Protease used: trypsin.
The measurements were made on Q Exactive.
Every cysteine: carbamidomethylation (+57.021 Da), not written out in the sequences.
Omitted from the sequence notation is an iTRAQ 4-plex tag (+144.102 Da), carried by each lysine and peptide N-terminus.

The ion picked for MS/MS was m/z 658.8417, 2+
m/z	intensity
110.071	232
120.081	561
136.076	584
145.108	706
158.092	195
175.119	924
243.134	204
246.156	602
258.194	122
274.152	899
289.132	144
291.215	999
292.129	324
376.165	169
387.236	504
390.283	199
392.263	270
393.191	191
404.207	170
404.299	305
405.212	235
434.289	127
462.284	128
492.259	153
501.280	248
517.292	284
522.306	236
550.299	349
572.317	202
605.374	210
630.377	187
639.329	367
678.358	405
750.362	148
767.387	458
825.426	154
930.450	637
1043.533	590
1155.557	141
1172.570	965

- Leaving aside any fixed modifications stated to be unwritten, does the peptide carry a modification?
  None to report.

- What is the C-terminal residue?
  Arginine, symbol R.

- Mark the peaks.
  175.12 y1
274.15 b1
145.11 tag ion
930.45 y7
246.16 a1
1043.53 y8
136.08 imm Y
120.08 imm F
387.24 b2
767.39 y6
678.36 b4
639.33 y5
550.30 b3
292.13 internal YQ
522.31 a3
405.21 internal LYQ
158.09 y1-NH3
393.19 y3
376.17 y3-NH3
825.43 b5
492.26 y4
750.36 y6-NH3
289.13 y2-NH3

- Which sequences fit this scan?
  1. ELYQFVSMR 99%

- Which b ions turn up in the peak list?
  b1, b2, b3, b4 and b5.

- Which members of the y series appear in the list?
  y1, y3, y4, y5, y6, y7 and y8.

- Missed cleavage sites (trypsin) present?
  It has none.